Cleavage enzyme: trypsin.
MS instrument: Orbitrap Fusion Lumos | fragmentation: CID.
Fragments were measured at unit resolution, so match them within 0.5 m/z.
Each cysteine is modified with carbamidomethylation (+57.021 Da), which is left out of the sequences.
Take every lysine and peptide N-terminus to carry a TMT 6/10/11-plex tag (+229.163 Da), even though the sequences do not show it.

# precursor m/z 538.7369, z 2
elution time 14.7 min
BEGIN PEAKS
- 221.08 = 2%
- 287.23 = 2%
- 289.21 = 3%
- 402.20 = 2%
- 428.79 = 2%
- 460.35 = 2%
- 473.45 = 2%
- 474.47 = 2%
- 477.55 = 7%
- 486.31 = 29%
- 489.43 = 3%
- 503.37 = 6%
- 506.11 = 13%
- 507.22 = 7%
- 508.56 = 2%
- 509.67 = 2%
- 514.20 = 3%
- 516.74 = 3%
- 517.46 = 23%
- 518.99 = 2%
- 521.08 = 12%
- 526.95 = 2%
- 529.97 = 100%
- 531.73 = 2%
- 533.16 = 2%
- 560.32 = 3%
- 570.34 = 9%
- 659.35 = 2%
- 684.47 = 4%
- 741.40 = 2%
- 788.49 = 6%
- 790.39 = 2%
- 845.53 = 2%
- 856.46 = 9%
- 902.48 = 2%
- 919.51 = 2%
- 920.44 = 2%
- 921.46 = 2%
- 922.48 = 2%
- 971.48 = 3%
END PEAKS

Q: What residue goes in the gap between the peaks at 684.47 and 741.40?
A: gap=56.93; residue=glycine (G); residue mass=57.02

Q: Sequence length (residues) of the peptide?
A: Number of residues: 9.

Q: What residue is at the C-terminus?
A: Serine [S].

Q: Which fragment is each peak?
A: y2 +DS at 221.08, b1 +G at 287.23, b4 +PGE at 570.34, b5 +N at 684.47, b6 +G at 741.40, b7 +D at 856.46, b8 +D at 971.48, prec-H2O++ at 529.97

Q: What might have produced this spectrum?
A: GPGENGDDS
Confidence in the match: confident, 99%

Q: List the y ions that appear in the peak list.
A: y2.

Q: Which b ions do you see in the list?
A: b1, b4, b5, b6, b7 and b8.

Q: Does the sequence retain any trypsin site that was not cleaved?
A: No missed sites.